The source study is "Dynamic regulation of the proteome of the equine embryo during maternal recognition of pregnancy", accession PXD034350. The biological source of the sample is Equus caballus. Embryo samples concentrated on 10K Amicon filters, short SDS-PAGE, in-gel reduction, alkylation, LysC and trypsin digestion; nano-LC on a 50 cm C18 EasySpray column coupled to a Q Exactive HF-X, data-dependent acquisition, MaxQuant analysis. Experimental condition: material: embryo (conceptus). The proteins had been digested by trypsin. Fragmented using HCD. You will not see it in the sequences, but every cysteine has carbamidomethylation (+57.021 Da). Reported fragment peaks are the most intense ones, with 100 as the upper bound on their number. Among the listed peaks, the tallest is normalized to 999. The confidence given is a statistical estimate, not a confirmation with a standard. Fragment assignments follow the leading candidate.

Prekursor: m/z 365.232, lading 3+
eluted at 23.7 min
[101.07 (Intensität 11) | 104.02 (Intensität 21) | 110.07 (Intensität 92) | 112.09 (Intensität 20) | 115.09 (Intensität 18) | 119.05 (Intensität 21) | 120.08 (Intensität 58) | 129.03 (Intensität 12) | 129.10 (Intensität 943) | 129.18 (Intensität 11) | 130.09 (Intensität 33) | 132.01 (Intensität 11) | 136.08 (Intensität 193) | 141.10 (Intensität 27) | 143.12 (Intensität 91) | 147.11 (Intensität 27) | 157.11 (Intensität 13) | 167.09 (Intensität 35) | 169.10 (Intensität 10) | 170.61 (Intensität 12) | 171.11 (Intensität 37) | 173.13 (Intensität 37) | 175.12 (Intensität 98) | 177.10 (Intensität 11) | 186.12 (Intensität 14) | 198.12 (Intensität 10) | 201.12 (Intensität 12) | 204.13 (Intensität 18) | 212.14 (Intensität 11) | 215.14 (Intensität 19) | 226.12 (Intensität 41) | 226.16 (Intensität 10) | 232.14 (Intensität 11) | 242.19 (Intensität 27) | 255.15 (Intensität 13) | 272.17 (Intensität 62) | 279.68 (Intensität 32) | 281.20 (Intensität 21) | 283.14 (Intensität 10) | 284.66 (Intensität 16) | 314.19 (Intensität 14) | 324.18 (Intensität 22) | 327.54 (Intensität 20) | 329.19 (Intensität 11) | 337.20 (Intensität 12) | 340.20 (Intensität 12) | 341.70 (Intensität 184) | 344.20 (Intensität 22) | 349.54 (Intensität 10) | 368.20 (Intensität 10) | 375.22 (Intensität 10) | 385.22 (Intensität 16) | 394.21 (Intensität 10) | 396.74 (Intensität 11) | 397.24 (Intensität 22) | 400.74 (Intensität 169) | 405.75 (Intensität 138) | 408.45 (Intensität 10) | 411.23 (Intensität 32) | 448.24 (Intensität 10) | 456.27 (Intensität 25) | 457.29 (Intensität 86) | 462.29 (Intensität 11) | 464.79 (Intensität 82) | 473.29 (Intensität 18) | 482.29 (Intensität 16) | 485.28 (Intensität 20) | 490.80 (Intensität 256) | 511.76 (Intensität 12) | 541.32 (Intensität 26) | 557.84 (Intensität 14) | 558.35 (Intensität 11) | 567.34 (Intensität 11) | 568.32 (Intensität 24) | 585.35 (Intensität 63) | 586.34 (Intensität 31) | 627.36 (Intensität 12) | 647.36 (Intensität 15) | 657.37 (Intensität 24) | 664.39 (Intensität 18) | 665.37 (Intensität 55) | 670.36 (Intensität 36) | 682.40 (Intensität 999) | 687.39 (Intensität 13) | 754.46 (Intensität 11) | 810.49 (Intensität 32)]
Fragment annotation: 175.12 = y1+ +R, 272.17 = y2+ +P, 457.29 = y4+ +GK, 585.35 = y5+ +Q, 682.40 = y6+ +P, 341.70 = y6++, 810.49 = y7+ +K, 405.75 = y7++, 462.29 = y8++ +L, 490.80 = y9++ +G, 327.54 = y9+++, 171.11 = b2+ +IG, 157.11 = y1-H2O+, 255.15 = y2-NH3+, 568.32 = y5-NH3+, 284.66 = y5-NH3++, 665.37 = y6-NH3+, 397.24 = y7-NH3++, 482.29 = y9-NH3++, 143.12 = a2+, 186.12 = internal GK, 198.12 = internal PQ-CO, 226.12 = internal PQ, 226.16 = internal KP, 242.19 = internal LK, 283.14 = internal PQG, 411.23 = internal KPQG, 101.07 = imm(Q), 112.09 = imm(R-NH3)
Peptide matches:
#1 IGLKPQGKPR - high, 99%
Molecular formula: C49H88N16O12 | Matched intensity: 50% | Bonds covered: 8 of 9 | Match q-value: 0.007 | Precursor neutral mass: 1092.674 Da